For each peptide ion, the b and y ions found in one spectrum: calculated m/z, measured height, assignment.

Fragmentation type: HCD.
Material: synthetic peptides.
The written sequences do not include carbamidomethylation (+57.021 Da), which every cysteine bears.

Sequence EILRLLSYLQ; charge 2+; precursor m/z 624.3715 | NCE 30
147.0764 999 y1
243.1339 90 b2
260.1605 380 y2
512.3191 50 b4
625.4032 30 b5
738.4872 220 b6
825.5193 210 b7
988.5826 659 b8
1005.6091 80 y8
1101.6666 639 b9

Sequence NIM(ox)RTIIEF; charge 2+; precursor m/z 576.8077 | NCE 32
166.0863 670 y1
228.1343 136 b2
295.1288 114 y2
316.6629 148 b5++
373.2049 91 b6++
375.1697 23 b3
408.2129 34 y3
429.7469 23 b7++
494.2682 11 b8++
531.2708 45 b4
632.3185 250 b5
745.4025 999 b6
778.4457 79 y6
858.4866 806 b7
925.4811 261 y7
987.5292 352 b8

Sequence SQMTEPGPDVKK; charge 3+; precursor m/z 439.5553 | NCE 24
147.1128 70 y1
187.6417 20 y3++
216.0979 689 b2
275.2078 50 y2
293.6816 210 y5++
322.1923 10 y6++
347.1384 70 b3
370.7187 779 y7++
374.2762 100 y3
435.2400 60 y8++
448.1860 50 b4
485.7638 140 y9++
489.3031 50 y4
551.2841 889 y10++
577.2286 120 b5
586.3559 270 y5
615.3134 20 y11++
643.3774 220 y6
731.3029 20 b7
740.4301 999 y7
869.4727 110 y8
970.5204 80 y9

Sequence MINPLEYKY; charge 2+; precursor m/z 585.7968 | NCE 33
182.0812 420 y1
245.1318 569 b2
310.1761 360 y2
359.1747 200 b3
406.7131 240 y6++
456.2275 50 b4
473.2395 350 y3
602.2820 210 y4
715.3661 110 y5
812.4189 999 y6
926.4618 659 y7

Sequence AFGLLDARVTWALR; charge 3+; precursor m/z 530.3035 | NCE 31
175.1190 30 y1
219.1128 90 b2
276.1343 80 b3
486.7905 250 y8++
544.3040 90 y9++
545.3195 20 y4
600.8460 190 y10++
657.3881 80 y11++
685.8988 999 y12++
759.4330 60 y13++

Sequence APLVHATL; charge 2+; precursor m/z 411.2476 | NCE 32
132.1019 639 y1
169.0972 629 b2
233.1496 799 y2
259.6579 769 b5++
282.1812 120 b3
295.1765 50 b6++
304.1867 60 y3
345.7003 10 b7++
375.7291 999 y7++
381.2496 80 b4
441.2456 929 y4
518.3085 919 b5
540.3140 480 y5
589.3456 110 b6
653.3981 509 y6
690.3933 40 b7
750.4509 220 y7

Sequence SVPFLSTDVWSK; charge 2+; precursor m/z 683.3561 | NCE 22
187.1077 30 b2
590.3058 999 y10++
822.3992 40 y7
935.4833 30 y8
1082.5516 10 y9
1179.6045 70 y10

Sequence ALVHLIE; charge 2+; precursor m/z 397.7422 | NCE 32
148.0604 999 y1
185.1284 240 b2
261.1445 90 y2
284.1969 30 b3
374.2286 40 y3
421.2558 879 b4
511.2875 190 y4
534.3398 679 b5
610.3559 150 y5
647.4239 50 b6
723.4399 40 y6

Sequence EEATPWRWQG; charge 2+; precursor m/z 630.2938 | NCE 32
204.0979 20 y2
259.0925 140 b2
330.1296 100 b3
415.2088 210 y6++
546.2783 80 y4
732.3576 80 y5
829.4104 999 y6
870.4105 30 b7
930.4581 130 y7
1001.4952 170 y8

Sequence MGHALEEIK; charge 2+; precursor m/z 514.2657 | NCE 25
147.1128 160 y1
189.0692 20 b2
260.1969 300 y2
326.1281 220 b3
384.6709 20 b7++
389.2395 40 y3
397.1653 110 b4
420.2347 999 y7++
448.7455 290 y8++
510.2493 70 b5
518.2820 50 y4
631.3661 140 y5
639.2919 60 b6
702.4033 300 y6
768.3345 260 b7
839.4622 40 y7
881.4186 100 b8
896.4836 90 y8

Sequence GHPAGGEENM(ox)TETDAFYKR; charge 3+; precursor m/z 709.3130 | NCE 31
175.1190 90 y1
195.0876 999 b2
303.2139 40 y2
342.6950 40 y5++
363.1775 30 b4
425.1779 40 b9++
450.7323 30 y7++
466.2773 70 y3
498.6956 30 b10++
565.7775 20 y9++
606.2631 40 b7
613.3456 60 y4
639.2952 30 y10++
684.3828 150 y5
735.3057 50 b8
799.4097 90 y6
849.3486 60 b9
853.8699 20 y14++
882.3807 90 y15++
900.4574 190 y7
917.8992 60 y16++
966.4257 619 y17++
996.3840 20 b10
1029.5000 100 y8
1130.5476 110 y9

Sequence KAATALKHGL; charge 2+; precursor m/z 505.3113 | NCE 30
189.1234 206 y2
200.1394 250 b2
271.1765 132 b3
326.1823 999 y3
372.2242 162 b4
411.2532 250 b8++
439.7640 441 b9++
441.2638 147 y9++
443.2613 235 b5
454.2773 176 y4
556.3453 279 b6
638.3984 235 y6
684.4403 323 b7
739.4461 294 y7
810.4832 808 y8
881.5203 808 y9

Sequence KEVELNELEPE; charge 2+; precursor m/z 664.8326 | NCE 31
148.0604 40 y1
245.1132 999 y2
258.1448 10 b2
357.2133 10 b3
599.3399 40 b5
713.3828 20 b6
842.4254 70 b7
955.5095 50 b8
1084.5521 210 b9